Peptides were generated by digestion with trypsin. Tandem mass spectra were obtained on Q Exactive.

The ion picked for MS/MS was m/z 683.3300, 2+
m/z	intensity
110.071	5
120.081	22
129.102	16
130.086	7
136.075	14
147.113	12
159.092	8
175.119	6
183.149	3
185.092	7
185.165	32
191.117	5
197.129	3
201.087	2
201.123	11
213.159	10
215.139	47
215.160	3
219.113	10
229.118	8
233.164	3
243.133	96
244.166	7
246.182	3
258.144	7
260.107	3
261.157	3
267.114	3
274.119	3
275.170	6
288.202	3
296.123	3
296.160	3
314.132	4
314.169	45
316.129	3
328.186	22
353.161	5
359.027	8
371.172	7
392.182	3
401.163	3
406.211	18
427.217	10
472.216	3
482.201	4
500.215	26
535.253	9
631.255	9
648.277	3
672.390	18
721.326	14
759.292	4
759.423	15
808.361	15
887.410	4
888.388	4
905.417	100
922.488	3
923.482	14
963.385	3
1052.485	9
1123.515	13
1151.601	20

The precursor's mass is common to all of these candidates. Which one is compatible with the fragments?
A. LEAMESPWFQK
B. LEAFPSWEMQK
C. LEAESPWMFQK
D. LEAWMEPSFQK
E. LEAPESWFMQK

Option B, LEAFPSWEMQK.

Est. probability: 99%
Marked peaks: y1+ +K = 147.11, y2+ +Q = 275.17, y3+ +M = 406.21, y4+ +E = 535.25, y5+ +W = 721.33, y6+ +S = 808.36, y7+ +P = 905.42, y8+ +F = 1052.49, y9+ +A = 1123.52, b2+ +LE = 243.13, b3+ +A = 314.17, y1-H2O+ = 129.10, y1-NH3+ = 130.09, y2-NH3+ = 258.14, y7-H2O+ = 887.41, y7-NH3+ = 888.39, b3-H2O+ = 296.16, a2+ = 215.14, int PS = 185.09, int AF-CO = 191.12, int EA = 201.09, int AF = 219.11, int MQ = 260.11, int SW = 274.12, int WE = 316.13, int PSW-H2O = 353.16, int PSW = 371.17, int PSWE = 500.22, int PSWEM = 631.26, Imm-F = 120.08, Imm-W = 159.09
Probably mixed in: VIDLYSPSEIVK (2+), giving b2+ = 213.16, y2+ = 246.18, b3+ = 328.19, y6+ = 672.39, y7+ = 759.42, y8+ = 922.49